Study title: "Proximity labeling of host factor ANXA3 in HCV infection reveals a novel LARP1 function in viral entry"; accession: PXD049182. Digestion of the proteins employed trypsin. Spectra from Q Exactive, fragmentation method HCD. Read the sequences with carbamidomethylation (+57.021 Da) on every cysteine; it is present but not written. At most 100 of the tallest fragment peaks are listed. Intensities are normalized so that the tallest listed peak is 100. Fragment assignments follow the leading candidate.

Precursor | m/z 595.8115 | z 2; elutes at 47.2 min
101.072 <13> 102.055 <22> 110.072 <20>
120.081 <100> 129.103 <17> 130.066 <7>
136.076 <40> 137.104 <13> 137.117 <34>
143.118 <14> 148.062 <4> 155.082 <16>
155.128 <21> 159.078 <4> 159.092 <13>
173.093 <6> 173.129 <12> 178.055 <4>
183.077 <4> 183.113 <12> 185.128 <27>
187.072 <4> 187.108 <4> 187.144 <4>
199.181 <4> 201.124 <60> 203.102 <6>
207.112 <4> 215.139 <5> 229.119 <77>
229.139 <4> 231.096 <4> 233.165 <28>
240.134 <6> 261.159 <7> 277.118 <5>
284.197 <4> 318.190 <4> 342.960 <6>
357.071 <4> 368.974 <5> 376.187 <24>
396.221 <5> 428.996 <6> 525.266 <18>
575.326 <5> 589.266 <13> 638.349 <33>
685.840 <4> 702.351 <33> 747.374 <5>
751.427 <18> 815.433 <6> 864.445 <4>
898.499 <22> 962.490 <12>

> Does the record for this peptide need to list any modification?
Yes. Mods: oxidation on M8 and a heavy SILAC label on R9.

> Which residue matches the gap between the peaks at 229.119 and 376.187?
Gap: 147.068 | Match: phenylalanine (F) | Residue mass: 147.068

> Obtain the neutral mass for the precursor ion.
The neutral mass is 1189.608 Da, from (m/z − 1.00728) × 2.

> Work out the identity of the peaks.
185.128: y1 +R[Label:13C(6)15N(4)] | 589.266: y4 +EQM[Oxidation] | 702.351: y5 +L | 815.433: y6 +I | 229.119: b2 +VE | 376.187: b3 +F | 396.221: y3-CH4SO | 525.266: y4-CH4SO | 638.349: y5-CH4SO | 898.499: y7-CH4SO | 201.124: a2 | 233.165: int(FI-CO) | 261.159: int(FI) | 277.118: int(EF) | 101.072: immonium Q | 102.055: immonium E | 120.081: immonium F

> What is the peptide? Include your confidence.
VEFILEQM[Oxidation]R[Label:13C(6)15N(4)] (confidence 0.99)